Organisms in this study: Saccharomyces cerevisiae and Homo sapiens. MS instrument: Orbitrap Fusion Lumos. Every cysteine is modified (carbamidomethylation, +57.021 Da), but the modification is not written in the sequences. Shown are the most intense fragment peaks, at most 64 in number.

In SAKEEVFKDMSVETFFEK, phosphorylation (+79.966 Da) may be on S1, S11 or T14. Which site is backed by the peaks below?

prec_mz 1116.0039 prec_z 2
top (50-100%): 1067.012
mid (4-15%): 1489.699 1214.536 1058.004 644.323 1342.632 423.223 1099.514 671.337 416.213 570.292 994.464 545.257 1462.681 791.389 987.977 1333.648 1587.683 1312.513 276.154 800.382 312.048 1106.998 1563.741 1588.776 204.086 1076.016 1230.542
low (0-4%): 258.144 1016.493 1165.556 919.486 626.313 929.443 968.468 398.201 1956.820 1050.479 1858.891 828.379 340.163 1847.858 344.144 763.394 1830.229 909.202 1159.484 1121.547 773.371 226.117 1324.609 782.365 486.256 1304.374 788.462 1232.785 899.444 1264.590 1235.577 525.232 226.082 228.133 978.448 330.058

There is a fit between y5+ at 671.337, y6+ at 800.382 and y7+ at 899.444 and S11, and none between y5+ at 671.337, y6+ at 800.382 and y7+ at 899.444 and T14. Putting the modification on S11 matches b4+ at 416.213, b5+ at 545.257 and b6+ at 644.323; putting it on S1 does not. Modification site S11, peptide SAKEEVFKDMS[Phospho]VETFFEK.

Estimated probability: 0.99
Assigned peaks:
mz,ion
258.144,y2-H2O+
276.154,y2+
398.201,b4-H2O+
416.213,b4+
423.223,y3+
486.256,internal-KEEV
525.232,internal-ETFF
545.257,b5+
570.292,y4+
626.313,b6-H2O+
644.323,b6+
671.337,y5+
763.394,a7+
773.371,b7-H2O+
782.365,y6-H2O+
791.389,b7+
800.382,y6+
899.444,y7+
919.486,b8+
929.443,b16-H3PO4++
968.468,y8-H3PO4+
987.977,y16-H3PO4++
1016.493,b9-H2O+
1067.012,precursor-H3PO4++
1099.514,y9-H3PO4+
1106.998,precursor-H2O++
1165.556,b10+
1214.536,y10-H3PO4+
1312.513,y10+
1333.648,b12-H3PO4+
1342.632,y11-H3PO4+
1462.681,b13-H3PO4+
1489.699,y12-H3PO4+
1563.741,b14-H3PO4+
1587.683,y12+
1588.776,y13-H3PO4+